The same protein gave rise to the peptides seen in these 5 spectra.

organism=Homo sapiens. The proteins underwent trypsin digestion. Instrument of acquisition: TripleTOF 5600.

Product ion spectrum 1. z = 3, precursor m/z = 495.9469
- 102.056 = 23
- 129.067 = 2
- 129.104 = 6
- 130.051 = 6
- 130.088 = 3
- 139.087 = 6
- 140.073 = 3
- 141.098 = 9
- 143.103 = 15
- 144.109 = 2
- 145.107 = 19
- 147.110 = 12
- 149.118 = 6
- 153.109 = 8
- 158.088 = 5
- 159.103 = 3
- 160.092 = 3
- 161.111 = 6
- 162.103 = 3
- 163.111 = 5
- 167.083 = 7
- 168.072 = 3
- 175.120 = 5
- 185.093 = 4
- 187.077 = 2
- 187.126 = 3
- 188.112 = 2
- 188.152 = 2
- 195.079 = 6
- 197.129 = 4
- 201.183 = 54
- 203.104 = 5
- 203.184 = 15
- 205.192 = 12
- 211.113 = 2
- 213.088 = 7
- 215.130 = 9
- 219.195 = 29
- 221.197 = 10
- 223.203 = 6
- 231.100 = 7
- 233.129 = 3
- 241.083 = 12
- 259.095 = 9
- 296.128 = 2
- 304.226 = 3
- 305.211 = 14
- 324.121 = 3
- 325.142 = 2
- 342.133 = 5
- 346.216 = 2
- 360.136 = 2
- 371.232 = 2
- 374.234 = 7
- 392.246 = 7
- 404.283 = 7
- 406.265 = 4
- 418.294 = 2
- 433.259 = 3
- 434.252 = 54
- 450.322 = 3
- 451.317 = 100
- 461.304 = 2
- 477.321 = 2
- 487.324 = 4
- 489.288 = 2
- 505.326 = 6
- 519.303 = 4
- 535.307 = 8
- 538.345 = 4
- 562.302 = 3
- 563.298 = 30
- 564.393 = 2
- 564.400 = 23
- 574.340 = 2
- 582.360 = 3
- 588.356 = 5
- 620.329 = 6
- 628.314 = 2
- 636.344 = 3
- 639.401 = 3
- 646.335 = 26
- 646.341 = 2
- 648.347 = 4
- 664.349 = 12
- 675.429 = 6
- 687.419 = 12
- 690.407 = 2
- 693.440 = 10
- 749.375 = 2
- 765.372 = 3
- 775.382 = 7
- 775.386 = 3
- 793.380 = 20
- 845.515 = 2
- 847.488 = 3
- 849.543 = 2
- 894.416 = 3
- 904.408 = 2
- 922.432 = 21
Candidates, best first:
1. [iTRAQ8plex]-EETEELK[iTRAQ8plex]: 99%
Labelled peaks: 451.317 = y1 | 564.400 = y2 | 693.440 = y3 | 434.252 = b1 | 563.298 = b2 | 664.349 = b3 | 793.380 = b4 | 922.432 = b5 | 675.429 = y3-H2O | 646.335 = b3-H2O | 775.382 = b4-H2O | 904.408 = b5-H2O | 406.265 = a1 | 535.307 = a2 | 636.344 = a3 | 360.136 = internal ETE | 102.056 = E immonium | 305.211 = whole tag

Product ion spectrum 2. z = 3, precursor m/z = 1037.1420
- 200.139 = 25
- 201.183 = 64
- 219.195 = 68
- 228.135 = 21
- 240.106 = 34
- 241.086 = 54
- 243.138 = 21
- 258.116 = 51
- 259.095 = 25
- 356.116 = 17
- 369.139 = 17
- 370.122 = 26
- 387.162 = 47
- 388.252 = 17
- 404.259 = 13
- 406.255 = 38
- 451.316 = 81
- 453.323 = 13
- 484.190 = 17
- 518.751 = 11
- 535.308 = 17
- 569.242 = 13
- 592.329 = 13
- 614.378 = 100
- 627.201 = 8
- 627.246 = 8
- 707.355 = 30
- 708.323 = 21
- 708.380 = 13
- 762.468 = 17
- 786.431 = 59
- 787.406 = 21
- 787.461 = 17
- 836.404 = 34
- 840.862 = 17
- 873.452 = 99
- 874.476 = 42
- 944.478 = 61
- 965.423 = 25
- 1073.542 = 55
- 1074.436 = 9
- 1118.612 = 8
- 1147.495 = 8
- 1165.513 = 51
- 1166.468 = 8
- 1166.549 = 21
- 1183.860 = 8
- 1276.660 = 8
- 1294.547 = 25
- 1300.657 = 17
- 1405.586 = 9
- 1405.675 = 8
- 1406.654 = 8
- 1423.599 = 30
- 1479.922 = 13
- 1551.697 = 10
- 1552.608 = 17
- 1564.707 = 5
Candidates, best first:
1. [iTRAQ8plex]-TEGDEEAEEEQEENLEASGDYK[iTRAQ8plex]: 99%
Labelled peaks: 451.316 = y1 | 614.378 = y2 | 786.431 = y4 | 873.452 = y5 | 1073.542 = y7 | 1300.657 = y9 | 406.255 = b1 | 535.308 = b2 | 592.329 = b3 | 707.355 = b4 | 836.404 = b5 | 965.423 = b6 | 1165.513 = b8 | 1294.547 = b9 | 1423.599 = b10 | 1147.495 = b8-H2O | 1405.586 = b10-H2O | 200.139 = internal NL-CO | 228.135 = internal NL

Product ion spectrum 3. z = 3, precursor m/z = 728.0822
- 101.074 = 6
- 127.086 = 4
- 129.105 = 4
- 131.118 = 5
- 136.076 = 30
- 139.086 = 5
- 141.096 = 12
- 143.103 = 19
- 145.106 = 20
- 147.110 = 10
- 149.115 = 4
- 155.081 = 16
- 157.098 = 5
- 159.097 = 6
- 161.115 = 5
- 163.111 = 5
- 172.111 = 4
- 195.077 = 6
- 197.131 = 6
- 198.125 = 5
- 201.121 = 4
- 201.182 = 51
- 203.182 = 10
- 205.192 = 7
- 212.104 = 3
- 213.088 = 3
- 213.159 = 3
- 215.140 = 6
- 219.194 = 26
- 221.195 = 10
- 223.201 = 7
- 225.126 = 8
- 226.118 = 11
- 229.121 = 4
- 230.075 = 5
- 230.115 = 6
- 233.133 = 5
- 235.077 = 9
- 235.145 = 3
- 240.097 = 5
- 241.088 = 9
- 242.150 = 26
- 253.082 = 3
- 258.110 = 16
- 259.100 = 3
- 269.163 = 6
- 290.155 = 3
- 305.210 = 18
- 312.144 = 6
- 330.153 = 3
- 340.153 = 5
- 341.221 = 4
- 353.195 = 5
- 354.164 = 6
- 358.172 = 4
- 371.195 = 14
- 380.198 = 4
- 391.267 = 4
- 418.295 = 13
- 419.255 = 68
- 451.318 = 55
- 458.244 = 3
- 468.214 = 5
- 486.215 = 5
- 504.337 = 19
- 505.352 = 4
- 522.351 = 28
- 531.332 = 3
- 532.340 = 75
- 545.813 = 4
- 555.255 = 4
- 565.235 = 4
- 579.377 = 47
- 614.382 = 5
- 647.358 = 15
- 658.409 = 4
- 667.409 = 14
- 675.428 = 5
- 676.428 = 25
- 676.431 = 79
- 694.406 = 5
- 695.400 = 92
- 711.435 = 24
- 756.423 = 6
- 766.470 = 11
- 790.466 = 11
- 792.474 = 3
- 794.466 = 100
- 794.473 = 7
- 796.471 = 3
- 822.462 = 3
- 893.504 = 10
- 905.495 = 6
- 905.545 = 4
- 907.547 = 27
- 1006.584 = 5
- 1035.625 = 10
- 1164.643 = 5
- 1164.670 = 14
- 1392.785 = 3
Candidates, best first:
1. [iTRAQ8plex]-NIYVLQELDNPGAK[iTRAQ8plex]: 99%
Labelled peaks: 451.318 = y1 | 522.351 = y2 | 579.377 = y3 | 676.431 = y4 | 790.466 = y5 | 905.495 = y6 | 419.255 = b1 | 532.340 = b2 | 695.400 = b3 | 794.473 = b4 | 907.547 = b5 | 1035.625 = b6 | 1164.670 = b7 | 1392.785 = b9 | 391.267 = a1 | 504.337 = a2 | 667.409 = a3 | 127.086 = internal PG-CO | 155.081 = internal PG | 212.104 = internal NP | 213.159 = internal VL | 226.118 = internal PGA | 230.075 = internal DN | 230.115 = internal QE-CO | 240.097 = internal QE-H2O | 242.150 = internal LQ | 258.110 = internal QE | 341.221 = internal VLQ | 371.195 = internal LQE | 136.076 = Y immonium

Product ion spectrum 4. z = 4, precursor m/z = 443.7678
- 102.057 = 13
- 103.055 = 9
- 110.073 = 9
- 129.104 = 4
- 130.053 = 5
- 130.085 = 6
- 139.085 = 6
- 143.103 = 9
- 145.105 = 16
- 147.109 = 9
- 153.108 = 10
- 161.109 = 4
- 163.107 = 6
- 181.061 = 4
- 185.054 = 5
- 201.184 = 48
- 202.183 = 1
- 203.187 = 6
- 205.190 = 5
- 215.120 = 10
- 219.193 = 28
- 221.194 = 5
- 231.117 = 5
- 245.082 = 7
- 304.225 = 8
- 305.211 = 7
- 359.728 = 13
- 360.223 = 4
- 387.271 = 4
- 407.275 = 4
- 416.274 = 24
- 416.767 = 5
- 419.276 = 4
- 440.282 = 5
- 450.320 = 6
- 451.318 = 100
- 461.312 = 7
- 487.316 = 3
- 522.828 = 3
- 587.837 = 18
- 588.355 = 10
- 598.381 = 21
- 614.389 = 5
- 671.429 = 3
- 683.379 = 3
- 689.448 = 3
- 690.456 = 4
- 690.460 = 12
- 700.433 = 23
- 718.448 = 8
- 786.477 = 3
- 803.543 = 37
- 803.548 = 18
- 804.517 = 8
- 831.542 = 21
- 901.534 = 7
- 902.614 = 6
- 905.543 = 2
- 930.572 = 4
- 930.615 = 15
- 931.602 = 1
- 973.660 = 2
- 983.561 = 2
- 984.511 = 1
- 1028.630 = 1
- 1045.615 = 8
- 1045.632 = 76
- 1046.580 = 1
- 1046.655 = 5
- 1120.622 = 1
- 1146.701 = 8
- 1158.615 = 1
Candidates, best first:
1. [iTRAQ8plex]-RLGSLVDEFK[iTRAQ8plex]: 99%
Labelled peaks: 451.318 = y1 | 598.381 = y2 | 461.312 = b1 | 718.448 = b4 | 359.728 = b4++ | 831.542 = b5 | 416.274 = b5++ | 930.615 = b6 | 1045.632 = b7 | 587.837 = b8++ | 614.389 = b3-NH3 | 700.433 = b4-H2O | 690.456 = a4 | 803.543 = a5 | 902.614 = a6 | 305.211 = whole tag

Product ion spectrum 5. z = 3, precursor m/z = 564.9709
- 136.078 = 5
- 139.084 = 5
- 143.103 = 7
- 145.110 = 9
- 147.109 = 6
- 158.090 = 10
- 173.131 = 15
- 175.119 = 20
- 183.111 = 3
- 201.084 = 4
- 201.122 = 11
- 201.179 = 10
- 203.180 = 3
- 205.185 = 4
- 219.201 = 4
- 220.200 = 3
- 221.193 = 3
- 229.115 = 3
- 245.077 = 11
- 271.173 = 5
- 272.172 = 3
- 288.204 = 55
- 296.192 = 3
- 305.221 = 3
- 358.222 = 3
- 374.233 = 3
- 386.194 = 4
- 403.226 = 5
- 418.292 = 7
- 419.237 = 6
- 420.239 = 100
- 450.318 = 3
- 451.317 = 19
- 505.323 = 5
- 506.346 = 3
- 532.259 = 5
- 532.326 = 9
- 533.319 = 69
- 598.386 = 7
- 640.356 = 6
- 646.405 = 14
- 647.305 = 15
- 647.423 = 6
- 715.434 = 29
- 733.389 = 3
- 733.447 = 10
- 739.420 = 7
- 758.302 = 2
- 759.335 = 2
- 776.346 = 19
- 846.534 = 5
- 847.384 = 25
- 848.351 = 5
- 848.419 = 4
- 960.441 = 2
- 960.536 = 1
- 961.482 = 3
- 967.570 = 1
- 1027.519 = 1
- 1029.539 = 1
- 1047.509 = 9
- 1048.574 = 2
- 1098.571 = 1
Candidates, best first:
1. [iTRAQ8plex]-DIISIAEDEDLR: 99%
Labelled peaks: 175.119 = y1 | 288.204 = y2 | 403.226 = y3 | 647.305 = y5 | 776.346 = y6 | 847.384 = y7 | 1047.509 = y9 | 420.239 = b1 | 533.319 = b2 | 646.405 = b3 | 733.447 = b4 | 846.534 = b5 | 158.090 = y1-NH3 | 271.173 = y2-NH3 | 715.434 = b4-H2O | 505.323 = a2 | 173.131 = internal IS-CO | 201.122 = internal IS | 245.077 = internal ED

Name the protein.
X-ray repair cross-complementing protein 6 (XRCC6, P12956).

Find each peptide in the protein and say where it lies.
TEGDEEAEEEQEENLEASGDYK (10-31), NIYVLQELDNPGAK (101-114), DIISIAEDEDLR (219-230), EETEELK (332-338), RLGSLVDEFK (517-526).

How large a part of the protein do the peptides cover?
11% coverage, from 65 of 609 residues.